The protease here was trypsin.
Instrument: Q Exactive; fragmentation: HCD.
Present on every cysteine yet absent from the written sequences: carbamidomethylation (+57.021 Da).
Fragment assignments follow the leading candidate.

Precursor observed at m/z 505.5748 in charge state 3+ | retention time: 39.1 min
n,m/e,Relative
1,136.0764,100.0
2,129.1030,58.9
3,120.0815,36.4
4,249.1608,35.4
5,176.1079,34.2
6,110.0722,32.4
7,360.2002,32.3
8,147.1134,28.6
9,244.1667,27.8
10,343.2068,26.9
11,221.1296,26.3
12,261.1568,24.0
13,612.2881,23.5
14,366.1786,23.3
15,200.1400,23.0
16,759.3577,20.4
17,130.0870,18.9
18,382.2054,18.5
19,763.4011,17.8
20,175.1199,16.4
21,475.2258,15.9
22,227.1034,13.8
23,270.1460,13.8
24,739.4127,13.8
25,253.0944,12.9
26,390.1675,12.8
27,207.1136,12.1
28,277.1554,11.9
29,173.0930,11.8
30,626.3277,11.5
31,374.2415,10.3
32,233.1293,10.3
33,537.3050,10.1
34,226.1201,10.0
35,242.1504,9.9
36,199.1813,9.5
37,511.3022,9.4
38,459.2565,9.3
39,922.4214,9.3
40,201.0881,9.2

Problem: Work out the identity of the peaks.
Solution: y1 = 175.1199 | y4 = 360.2002 | y5 = 475.2258 | y6 = 612.2881 | y7 = 759.3577 | y8 = 922.4214 | b2 = 277.1554 | a2 = 249.1608 | imm(H) = 110.0722 | imm(F) = 120.0815 | imm(Y) = 136.0764

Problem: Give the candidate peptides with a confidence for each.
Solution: IYASGTYFHDGGAR [high]